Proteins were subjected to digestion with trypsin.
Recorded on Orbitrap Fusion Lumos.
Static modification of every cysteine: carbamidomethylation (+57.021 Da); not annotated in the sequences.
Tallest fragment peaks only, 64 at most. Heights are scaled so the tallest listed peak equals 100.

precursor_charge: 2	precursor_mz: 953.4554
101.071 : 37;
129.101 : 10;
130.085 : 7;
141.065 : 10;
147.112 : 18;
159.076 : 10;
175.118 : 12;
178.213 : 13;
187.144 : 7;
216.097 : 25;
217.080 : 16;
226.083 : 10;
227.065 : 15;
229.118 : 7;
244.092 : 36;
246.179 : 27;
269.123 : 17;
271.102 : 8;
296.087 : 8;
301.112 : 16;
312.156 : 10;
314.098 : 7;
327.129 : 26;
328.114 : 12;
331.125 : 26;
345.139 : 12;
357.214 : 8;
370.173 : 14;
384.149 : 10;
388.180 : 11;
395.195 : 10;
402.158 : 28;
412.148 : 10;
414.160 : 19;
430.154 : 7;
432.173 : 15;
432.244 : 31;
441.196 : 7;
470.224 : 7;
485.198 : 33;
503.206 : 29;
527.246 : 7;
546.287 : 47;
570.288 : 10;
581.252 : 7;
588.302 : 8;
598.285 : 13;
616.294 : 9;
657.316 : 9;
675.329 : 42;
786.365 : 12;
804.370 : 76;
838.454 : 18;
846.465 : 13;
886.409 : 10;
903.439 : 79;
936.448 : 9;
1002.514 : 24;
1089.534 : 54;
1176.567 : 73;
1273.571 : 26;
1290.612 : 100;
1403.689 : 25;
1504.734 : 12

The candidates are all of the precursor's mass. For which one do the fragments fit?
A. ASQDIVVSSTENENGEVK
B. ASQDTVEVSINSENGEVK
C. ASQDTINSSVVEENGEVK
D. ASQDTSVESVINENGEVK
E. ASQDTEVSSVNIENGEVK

Answer: C

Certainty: very high, 99%
Marked peaks:
101.07  Imm-Q
129.10  y1-H2O
130.09  y1-NH3
141.07  b2-H2O
147.11  y1
159.08  b2
216.10  internal SQ
217.08  internal DT
229.12  internal VE
244.09  internal QD
246.18  y2
269.12  b3-H2O
301.11  internal ENG
327.13  internal QDT-H2O
331.13  internal SQD
345.14  internal QDT
357.21  y3-H2O
384.15  b4-H2O
388.18  internal NSSV
402.16  b4
430.15  internal EENG
432.17  internal SQDT
432.24  y4
485.20  b5-H2O
503.21  b5
546.29  y5
598.29  b6-H2O
616.29  b6
657.32  y6-H2O
675.33  y6
786.37  y7-H2O
804.37  y7
886.41  y8-NH3
903.44  y8
1002.51  y9
1089.53  y10
1176.57  y11
1273.57  y12-NH3
1290.61  y12
1403.69  y13
1504.73  y14